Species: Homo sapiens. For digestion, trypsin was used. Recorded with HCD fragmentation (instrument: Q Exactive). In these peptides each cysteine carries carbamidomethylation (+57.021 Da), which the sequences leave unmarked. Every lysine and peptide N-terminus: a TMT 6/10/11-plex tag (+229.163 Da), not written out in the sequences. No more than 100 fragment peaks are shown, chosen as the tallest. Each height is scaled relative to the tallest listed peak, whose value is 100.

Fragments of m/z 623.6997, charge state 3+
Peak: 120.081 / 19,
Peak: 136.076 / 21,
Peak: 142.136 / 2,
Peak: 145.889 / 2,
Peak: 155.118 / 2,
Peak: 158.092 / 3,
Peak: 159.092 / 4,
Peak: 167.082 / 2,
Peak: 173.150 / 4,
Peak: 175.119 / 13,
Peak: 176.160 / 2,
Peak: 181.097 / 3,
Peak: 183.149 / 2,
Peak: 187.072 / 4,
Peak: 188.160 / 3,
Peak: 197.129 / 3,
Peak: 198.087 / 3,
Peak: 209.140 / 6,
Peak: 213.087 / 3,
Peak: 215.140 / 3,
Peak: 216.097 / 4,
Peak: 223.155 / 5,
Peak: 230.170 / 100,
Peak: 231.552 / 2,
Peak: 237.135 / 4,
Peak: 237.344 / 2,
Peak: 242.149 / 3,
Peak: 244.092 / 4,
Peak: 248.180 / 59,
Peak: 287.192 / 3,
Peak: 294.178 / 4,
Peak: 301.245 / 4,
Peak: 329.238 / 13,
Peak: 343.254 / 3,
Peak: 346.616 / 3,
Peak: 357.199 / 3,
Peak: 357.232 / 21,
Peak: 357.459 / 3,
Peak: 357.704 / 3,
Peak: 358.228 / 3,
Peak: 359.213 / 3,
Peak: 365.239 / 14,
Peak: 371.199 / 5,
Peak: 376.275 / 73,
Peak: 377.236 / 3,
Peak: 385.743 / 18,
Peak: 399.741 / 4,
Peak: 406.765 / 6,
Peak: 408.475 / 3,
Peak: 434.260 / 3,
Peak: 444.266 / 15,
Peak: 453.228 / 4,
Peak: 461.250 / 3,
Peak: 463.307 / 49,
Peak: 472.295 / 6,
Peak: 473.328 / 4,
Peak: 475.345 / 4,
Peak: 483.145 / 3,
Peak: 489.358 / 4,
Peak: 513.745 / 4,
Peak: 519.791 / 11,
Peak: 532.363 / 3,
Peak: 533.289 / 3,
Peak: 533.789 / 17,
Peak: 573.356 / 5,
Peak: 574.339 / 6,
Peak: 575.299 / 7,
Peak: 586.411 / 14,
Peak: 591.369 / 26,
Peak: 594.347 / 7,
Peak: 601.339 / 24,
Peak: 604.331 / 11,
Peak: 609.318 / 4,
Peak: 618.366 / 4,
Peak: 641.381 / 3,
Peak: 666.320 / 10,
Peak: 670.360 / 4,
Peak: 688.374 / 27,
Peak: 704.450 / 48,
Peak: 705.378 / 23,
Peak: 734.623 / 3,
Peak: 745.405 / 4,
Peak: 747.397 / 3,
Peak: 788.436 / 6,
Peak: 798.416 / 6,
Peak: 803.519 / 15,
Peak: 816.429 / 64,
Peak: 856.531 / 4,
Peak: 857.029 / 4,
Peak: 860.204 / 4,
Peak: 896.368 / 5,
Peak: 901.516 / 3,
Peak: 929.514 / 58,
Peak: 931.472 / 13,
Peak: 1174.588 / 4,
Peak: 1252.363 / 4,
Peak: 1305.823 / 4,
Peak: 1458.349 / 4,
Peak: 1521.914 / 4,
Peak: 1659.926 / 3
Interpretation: ELESQLHVLQSK (0.99)
Modifications: only the fixed ones | Error: -0.0 ppm | Intensity explained: 54% | Protein match: TRAF3-interacting JNK-activating modulator (TRAF3IP3, Q9Y228) | Organism: Homo sapiens | Precursor neutral mass: 1868.077 Da
Ion assignments:
internal SQ-H2O: 198.087
internal HV-CO: 209.140
internal SQ: 216.097
y2-H2O^2: 223.155
intact tag: 230.170
internal HV: 237.135
internal QL: 242.149
b1: 359.213
y1: 376.275
y2: 463.307
b2: 472.295
b7^2: 533.789
y3-H2O: 573.356
y3-NH3: 574.339
y3: 591.369
b3: 601.339
b4-H2O: 670.360
b4: 688.374
y4: 704.450
a5: 788.436
b5-H2O: 798.416
y5: 803.519
b5: 816.429
a6: 901.516
b6: 929.514